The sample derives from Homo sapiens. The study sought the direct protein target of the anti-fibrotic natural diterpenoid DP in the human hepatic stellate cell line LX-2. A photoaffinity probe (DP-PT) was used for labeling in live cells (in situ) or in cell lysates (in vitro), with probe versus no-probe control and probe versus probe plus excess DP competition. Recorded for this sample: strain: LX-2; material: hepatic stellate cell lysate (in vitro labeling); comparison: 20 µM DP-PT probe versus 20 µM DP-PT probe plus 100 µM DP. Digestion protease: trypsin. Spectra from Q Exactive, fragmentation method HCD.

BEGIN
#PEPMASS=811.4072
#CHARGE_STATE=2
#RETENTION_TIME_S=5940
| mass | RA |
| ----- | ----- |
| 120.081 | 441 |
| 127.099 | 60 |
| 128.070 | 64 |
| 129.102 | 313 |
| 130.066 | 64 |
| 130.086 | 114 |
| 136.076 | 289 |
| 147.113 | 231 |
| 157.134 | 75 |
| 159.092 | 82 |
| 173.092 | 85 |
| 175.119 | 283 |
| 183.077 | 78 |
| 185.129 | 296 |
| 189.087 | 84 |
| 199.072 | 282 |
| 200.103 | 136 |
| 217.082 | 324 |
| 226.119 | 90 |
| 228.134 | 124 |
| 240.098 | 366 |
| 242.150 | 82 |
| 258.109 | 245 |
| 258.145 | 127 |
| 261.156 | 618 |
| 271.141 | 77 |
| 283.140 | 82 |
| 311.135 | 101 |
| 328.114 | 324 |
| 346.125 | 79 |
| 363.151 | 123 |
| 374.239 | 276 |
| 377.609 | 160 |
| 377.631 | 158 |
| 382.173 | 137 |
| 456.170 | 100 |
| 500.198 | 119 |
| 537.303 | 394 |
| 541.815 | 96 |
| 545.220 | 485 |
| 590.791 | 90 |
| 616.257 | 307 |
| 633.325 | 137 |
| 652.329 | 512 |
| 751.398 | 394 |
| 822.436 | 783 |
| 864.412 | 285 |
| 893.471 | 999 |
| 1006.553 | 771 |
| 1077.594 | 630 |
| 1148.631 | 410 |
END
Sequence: DTEQAALAAVDYINK (99%)
PTMs: none; Elemental formula: C70H112N18O26; Precursor mass error: +0.2 ppm; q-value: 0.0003; Protein: Alpha-2-HS-glycoprotein (AHSG, P12763); Cleavage: one end was not made by the enzyme; Order taken from the database: D1-T2
Peak labels:
129.102 y1-H2O
130.086 y1-NH3
136.076 Imm-Y
147.113 y1
157.134 internal AL-CO
185.129 internal AL
189.087 a2
199.072 b2-H2O
200.103 internal QA
217.082 b2
228.134 internal IN
240.098 internal EQ-H2O
242.150 internal AAV
258.109 internal EQ
261.156 y2
271.141 internal QAA
328.114 b3-H2O
346.125 b3
374.239 y3
456.170 b4-H2O
537.303 y4
545.220 b5
616.257 b6
652.329 y5
751.398 y6
822.436 y7
893.471 y8
1006.553 y9
1077.594 y10
1148.631 y11